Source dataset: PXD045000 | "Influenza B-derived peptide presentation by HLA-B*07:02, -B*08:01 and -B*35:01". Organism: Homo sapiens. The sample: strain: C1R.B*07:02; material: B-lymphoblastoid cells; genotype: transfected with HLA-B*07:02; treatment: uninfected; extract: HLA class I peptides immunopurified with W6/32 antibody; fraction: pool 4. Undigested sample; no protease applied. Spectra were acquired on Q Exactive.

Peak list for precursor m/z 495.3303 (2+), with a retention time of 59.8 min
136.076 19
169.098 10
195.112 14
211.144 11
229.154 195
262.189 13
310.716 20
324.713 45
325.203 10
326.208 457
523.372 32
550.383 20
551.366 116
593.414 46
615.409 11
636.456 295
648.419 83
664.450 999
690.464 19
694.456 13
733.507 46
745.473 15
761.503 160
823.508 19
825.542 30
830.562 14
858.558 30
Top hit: APRLLLPPL
ID confidence: good, 95%
PTMs: none; Formula: C48H84N12O10; Calculated mass: 988.6433 Da; Cleavages seen: 5 of 8; Protein: Properdin (CFP, P27918); Location: 8-16; Species: Homo sapiens; Order not fixed by the main ion series: A1-P2, R3-L5
Assignments: 169.098 b2, 195.112 PP internal, 211.144 y2-H2O, 229.154 y2, 326.208 y3, 523.372 a5, 551.366 b5, 593.414 PRLLL internal, 636.456 a6, 664.450 b6, 690.464 PRLLLP internal, 733.507 a7, 761.503 b7, 830.562 a8, 858.558 b8